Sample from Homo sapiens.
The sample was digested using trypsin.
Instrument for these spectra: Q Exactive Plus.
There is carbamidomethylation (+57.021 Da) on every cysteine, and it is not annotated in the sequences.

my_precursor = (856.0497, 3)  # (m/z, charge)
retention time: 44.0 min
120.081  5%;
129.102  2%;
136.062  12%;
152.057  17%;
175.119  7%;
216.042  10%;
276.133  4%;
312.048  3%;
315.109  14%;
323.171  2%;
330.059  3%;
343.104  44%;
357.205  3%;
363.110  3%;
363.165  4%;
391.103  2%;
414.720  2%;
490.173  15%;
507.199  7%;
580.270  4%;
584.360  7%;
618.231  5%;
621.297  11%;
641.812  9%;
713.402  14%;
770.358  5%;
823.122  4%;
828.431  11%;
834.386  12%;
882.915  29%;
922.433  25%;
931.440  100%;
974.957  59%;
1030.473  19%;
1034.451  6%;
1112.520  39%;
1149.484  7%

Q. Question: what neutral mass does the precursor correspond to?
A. The value is 2565.127 Da, the product of (m/z − 1.00728) and 3.

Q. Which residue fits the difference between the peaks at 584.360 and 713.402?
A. For a gap of 129.042, the match is glutamate (E), with residue mass 129.043.

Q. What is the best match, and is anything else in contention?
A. VY[Phospho]FQSPPGAAGEGPGGADDEGPVRR (high)

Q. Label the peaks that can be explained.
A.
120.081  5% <imm(F)>;
129.102  2% <?>;
136.062  12% <?>;
152.057  17% <?>;
175.119  7% <y1>;
216.042  10% <imm(Y(ph))>;
276.133  4% <internal FQ>;
312.048  3% <?>;
315.109  14% <a2>;
323.171  2% <internal PPGA>;
330.059  3% <?>;
343.104  44% <b2>;
357.205  3% <y6²⁺>;
363.110  3% <internal Y[Phospho]F-CO>;
363.165  4% <internal FQS>;
391.103  2% <internal Y[Phospho]F>;
414.720  2% <y7²⁺>;
490.173  15% <b3>;
507.199  7% <?>;
580.270  4% <?>;
584.360  7% <y5>;
618.231  5% <b4>;
621.297  11% <?>;
641.812  9% <y13²⁺>;
713.402  14% <y6>;
770.358  5% <y16²⁺>;
823.122  4% <?>;
828.431  11% <y7>;
834.386  12% <y18²⁺>;
882.915  29% <y19²⁺>;
922.433  25% <y20-H2O²⁺>;
931.440  100% <y20²⁺>;
974.957  59% <y21²⁺>;
1030.473  19% <y22-NH3²⁺>;
1034.451  6% <?>;
1112.520  39% <y23²⁺>;
1149.484  7% <?>

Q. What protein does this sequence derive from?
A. Protein phosphatase 1 regulatory subunit 14B (PPP1R14B, Q96C90), residues 28 to 52.

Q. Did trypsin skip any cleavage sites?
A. Uncut after R24; total 1.